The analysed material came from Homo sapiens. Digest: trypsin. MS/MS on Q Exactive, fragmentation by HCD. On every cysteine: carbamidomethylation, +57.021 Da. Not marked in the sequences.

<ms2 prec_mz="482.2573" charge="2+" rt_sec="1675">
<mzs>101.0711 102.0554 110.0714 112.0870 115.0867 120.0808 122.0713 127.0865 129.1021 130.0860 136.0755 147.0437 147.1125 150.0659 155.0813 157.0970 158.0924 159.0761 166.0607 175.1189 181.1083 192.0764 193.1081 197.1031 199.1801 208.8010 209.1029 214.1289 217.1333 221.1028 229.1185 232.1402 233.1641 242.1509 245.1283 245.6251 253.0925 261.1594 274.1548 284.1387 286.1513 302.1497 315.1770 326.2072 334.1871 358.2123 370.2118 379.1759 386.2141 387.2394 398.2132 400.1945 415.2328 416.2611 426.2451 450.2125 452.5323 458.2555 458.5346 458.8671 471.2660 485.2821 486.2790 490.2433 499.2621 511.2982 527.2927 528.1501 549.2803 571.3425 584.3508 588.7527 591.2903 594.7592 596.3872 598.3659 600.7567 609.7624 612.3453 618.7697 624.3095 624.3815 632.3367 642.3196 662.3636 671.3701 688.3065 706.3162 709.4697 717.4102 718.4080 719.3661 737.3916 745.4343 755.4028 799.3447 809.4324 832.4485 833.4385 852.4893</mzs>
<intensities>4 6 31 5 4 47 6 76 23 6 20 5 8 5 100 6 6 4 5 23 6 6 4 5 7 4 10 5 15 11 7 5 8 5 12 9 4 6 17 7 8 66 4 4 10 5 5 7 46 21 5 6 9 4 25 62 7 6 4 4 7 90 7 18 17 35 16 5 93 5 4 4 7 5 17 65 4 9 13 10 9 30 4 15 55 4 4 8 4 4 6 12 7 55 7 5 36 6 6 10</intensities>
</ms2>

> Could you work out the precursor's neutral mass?
Take the m/z, subtract 1.00728, multiply what remains by 2, and you get 962.500 Da.

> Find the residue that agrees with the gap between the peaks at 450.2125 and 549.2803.
It works out to 99.0678, which fits valine (V) (residue mass 99.0684).

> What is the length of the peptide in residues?
The peptide has 9 residues.

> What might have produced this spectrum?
{"GPFLVAM[Oxidation]GR": 0.99}

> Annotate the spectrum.
155.0813 -> b2 | 549.2803 -> y5 | 485.2821 -> y5-CH4SO | 127.0865 -> a2 | 302.1497 -> b3 | 598.3659 -> y6-CH4SO | 450.2125 -> y4 | 662.3636 -> y6 | 745.4343 -> y7-CH4SO | 120.0808 -> Imm-F | 386.2141 -> y4-CH4SO | 809.4324 -> y7 | 175.1189 -> y1 | 387.2394 -> a4 | 274.1548 -> a3 | 415.2328 -> b4 | 379.1759 -> y3 | 284.1387 -> b3-H2O | 158.0924 -> y1-NH3 | 214.1289 -> y2-H2O | 232.1402 -> y2 | 358.2123 -> internal PFL | 112.0870 -> Imm-R-NH3 | 315.1770 -> y3-CH4SO

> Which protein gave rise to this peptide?
LIM domain-binding protein 3 (LDB3, O75112), residues 560 to 568.

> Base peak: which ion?
The identity of the m/z 155.0813 peak is b2: the first 2 residues (GP), charge 1+.